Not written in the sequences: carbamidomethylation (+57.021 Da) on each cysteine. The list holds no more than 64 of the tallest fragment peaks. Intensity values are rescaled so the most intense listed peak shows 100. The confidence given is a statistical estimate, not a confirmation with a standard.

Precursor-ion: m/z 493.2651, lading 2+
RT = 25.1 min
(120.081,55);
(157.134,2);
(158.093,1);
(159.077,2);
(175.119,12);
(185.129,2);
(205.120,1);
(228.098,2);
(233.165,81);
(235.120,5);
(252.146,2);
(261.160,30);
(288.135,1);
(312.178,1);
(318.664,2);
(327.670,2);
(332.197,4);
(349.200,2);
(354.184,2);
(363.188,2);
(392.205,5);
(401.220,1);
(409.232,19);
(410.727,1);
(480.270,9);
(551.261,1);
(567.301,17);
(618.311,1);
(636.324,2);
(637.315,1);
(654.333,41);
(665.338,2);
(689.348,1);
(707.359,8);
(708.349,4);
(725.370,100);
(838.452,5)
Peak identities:
175.119 → y1
312.178 → y2
409.232 → y3
480.270 → y4
567.301 → y5
654.333 → y6
327.670 → y6++
725.370 → y7
363.188 → y7++
838.452 → y8
261.160 → b2
332.197 → b3
158.093 → y1-NH3
392.205 → y3-NH3
636.324 → y6-H2O
318.664 → y6-H2O++
707.359 → y7-H2O
708.349 → y7-NH3
354.184 → y7-H2O++
410.727 → y8-H2O++
401.220 → b4-H2O
233.165 → a2
157.134 → LA-CO internal
159.077 → AS internal
185.129 → LA internal
235.120 → PH internal
120.081 → Imm-F
Putative peptide: FLASSAPHR [99%]
Calculated monoisotopic mass: 984.5141 Da
Intensity explained: 96%
Stretches of unproven order: none

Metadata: Derived from Homo sapiens. The method of fragmentation was HCD.